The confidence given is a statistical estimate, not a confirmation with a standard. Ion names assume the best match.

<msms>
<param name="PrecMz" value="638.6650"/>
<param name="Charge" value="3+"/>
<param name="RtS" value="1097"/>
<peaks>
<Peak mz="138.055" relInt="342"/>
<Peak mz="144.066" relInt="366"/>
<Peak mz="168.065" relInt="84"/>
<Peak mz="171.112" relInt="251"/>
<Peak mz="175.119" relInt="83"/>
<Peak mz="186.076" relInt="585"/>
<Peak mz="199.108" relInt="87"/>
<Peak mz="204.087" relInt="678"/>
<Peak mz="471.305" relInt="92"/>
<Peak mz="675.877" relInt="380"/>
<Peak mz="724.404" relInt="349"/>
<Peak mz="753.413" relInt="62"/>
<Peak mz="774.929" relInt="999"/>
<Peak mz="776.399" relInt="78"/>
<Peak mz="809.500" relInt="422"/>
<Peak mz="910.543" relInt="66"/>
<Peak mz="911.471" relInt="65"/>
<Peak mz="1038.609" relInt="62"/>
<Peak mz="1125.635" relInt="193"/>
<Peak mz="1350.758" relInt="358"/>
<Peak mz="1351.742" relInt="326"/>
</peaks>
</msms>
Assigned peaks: y1 +R at 175.12 | y4 +PAK at 471.31 | y8 at 809.50 | y9 +T at 910.54 | y10 +Q at 1038.61 | y11 +S at 1125.64 | y13 +PQ at 1350.76 | y13++ at 675.88 | y14++ +P at 724.40 | b2 +TP at 199.11 | a2 at 171.11 | HexNAc fragment oxonium at 138.06 | HexNAc fragment oxonium at 144.07 | HexNAc-2H2O oxonium at 168.07 | HexNAc-H2O oxonium at 186.08 | HexNAc oxonium at 204.09 | Y0++ at 774.93
Possible peptides:
- TPPQSQTPGALPAKR, carrying O-linked sugar of composition HexNAc1Hex1 (+365.132 Da) at an undetermined site [fairly high, 90%]

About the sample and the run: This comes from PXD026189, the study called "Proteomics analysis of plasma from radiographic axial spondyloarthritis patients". This one is from Homo sapiens. Sample details: material: depleted plasma; treatment: adalimumab; clinical group: axial spondyloarthritis, responder. Peptides were produced with trypsin as the protease. The measurements were made on Q Exactive HF.